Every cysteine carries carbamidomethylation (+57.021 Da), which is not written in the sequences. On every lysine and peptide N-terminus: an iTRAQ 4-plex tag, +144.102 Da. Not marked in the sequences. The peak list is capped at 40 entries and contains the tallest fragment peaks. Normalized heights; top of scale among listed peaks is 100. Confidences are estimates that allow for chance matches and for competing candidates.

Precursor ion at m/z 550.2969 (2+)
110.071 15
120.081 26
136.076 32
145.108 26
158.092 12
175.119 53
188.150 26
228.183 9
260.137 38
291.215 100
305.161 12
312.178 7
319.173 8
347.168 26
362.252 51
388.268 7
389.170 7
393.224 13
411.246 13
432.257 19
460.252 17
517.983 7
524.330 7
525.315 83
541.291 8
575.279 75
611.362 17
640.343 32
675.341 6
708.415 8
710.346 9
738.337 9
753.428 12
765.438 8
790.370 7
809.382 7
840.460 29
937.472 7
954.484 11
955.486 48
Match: DSLDYAK (confidence 0.99)
Calculated mass: 1098.5801 Da | Precursor error: -0.8 ppm
Peak annotations: [(136.076, "Y immonium"), (145.108, "cleaved tag"), (260.137, "b(1)"), (291.215, "y(1)"), (319.173, "a(2)"), (347.168, "b(2)"), (362.252, "y(2)"), (432.257, "a(3)"), (460.252, "b(3)"), (525.315, "y(3)"), (541.291, "prec-H2O++"), (575.279, "b(4)"), (640.343, "y(4)"), (710.346, "a(5)"), (738.337, "b(5)"), (753.428, "y(5)"), (809.382, "b(6)"), (840.460, "y(6)")]

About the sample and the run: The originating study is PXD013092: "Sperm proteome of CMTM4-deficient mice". Sample organism: Mus musculus. Sample details: material: sperm; itraq mix: Cmtm4 knockout and wild type. Proteins were digested with trypsin. Instrument = Q Exactive.